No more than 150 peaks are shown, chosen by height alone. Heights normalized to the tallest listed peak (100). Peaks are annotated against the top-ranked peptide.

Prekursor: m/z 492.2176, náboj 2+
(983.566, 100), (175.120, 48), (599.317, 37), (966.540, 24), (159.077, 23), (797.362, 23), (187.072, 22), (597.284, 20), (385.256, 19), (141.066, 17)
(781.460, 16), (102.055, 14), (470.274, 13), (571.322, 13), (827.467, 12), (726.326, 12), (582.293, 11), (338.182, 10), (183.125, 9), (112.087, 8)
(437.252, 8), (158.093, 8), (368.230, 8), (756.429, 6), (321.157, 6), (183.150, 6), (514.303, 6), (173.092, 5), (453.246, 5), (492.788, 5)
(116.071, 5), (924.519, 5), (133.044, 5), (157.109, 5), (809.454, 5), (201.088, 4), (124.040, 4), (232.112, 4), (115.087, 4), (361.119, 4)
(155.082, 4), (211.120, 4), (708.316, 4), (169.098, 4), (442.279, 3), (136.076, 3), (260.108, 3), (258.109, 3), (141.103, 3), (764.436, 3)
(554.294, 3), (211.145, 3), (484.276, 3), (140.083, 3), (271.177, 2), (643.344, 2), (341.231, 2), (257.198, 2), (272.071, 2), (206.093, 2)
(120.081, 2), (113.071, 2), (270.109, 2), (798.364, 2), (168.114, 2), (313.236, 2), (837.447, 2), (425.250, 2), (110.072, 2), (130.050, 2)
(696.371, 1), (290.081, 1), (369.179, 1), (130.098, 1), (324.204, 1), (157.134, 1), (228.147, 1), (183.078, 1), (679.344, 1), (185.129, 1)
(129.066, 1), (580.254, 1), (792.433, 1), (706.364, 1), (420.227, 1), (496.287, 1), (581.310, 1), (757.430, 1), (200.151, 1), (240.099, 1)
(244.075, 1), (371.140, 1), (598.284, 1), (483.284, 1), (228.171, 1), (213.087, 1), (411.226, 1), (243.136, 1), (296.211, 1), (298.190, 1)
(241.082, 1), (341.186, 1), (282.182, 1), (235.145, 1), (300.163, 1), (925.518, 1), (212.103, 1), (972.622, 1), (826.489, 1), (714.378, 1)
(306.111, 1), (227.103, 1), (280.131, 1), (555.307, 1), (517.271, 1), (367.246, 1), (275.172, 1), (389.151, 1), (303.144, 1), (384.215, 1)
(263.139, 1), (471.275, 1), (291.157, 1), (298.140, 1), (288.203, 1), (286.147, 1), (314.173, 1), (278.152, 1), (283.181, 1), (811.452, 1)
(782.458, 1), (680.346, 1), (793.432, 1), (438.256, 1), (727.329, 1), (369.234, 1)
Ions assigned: 175.120 = y1 +R, 338.182 = y2 +Y, 437.252 = y3 +V, 597.284 = y4 +C[Carbamidomethyl], 726.326 = y5 +E, 797.362 = y6 +A, 187.072 = b2 +GE, 258.109 = b3 +A, 157.109 = y1-H2O, 158.093 = y1-NH3, 321.157 = y2-NH3, 420.227 = y3-NH3, 580.254 = y4-NH3, 708.316 = y5-H2O, 240.099 = b3-H2O, 159.077 = a2, 361.119 = internal-AEC[Carbamidomethyl], 371.140 = internal-EC[Carbamidomethyl]V-H2O, 389.151 = internal-EC[Carbamidomethyl]V, 102.055 = immonium E, 112.087 = immonium R-NH3, 133.044 = immonium C(cam), 136.076 = immonium Y, 438.256 = y3 isotope, 598.284 = y4 isotope, 727.329 = y5 isotope, 798.364 = y6 isotope
Likeliest peptide: GEAEC[Carbamidomethyl]VYR
Estimated confidence: 99%
Calculated monoisotopic mass: 982.4178 Da
Intensity explained: 35%
Bonds covered: 6 of 7
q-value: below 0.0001
Source protein: BIG2 domain-containing protein (HMPREF9195_01118, A0AA87TEW6)
Position in protein: 514-521
Likely co-fragmented peptide: RALEEPIR/2 at m/z 492.29, with 228.147 = b2, 288.203 = y2, 341.231 = b3, 385.256 = y3, 470.274 = b4, 514.303 = y4, 599.317 = b5, 643.344 = y5, 696.371 = b6, 756.429 = y6, 809.454 = b7, 827.467 = y7

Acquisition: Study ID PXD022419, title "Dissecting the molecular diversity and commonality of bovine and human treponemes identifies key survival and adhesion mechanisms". Recorded for this sample: material: cell pellet. Digestion enzyme: trypsin. The measurements were made on Q Exactive.